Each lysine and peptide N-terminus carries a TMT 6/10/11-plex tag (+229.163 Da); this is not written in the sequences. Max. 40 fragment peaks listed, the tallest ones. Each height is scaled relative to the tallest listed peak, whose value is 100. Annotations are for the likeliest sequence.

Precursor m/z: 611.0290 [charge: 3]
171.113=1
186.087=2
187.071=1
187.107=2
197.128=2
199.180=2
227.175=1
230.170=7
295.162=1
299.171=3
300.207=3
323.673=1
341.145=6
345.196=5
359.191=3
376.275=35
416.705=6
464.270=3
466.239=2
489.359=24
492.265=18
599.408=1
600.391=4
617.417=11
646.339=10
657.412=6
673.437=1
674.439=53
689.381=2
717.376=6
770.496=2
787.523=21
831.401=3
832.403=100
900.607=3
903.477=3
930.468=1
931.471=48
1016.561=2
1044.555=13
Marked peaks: [(832.403, "b6"), (674.439, "y4"), (931.471, "b7"), (376.275, "y1"), (489.359, "y2"), (787.523, "y5"), (492.265, "b2"), (1044.555, "b8"), (617.417, "y3"), (646.339, "b4"), (230.170, "tag ion"), (717.376, "b5"), (341.145, "int PGAD"), (657.412, "y4-NH3"), (345.196, "b1"), (600.391, "y3-NH3"), (900.607, "y6"), (903.477, "a7"), (299.171, "int LGQ"), (464.270, "a2"), (186.087, "int GQ"), (199.180, "int IL-CO"), (770.496, "y5-NH3"), (1016.561, "a8"), (689.381, "a5"), (227.175, "int IL"), (171.113, "int LG"), (187.071, "int AD"), (599.408, "y3-H2O")]
Leading candidate: DFPGADVILGQLK, 99%
Modifications: only the fixed ones
Molecular formula: C79[13C]8H141N17[15N]2O23
Mass error: -0.3 ppm
Intensity explained: 94%
Cleavages seen: 11 of 12
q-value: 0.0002
From protein: Aminomethyltransferase (Gcst, Q5BII9)
Location: 303-315
Measured neutral mass: 1830.065 Da
Order not shown by the fragments: P3-G4

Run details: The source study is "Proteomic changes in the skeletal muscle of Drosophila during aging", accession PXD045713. organism=Drosophila melanogaster. The sample: run type: fraction series; strain: w1118; material: thorax (skeletal muscle), male; mixed conditions: age 1 week and 8 weeks; fraction: 1. Proteolysis: trypsin. Data were collected with HCD fragmentation on Orbitrap Fusion.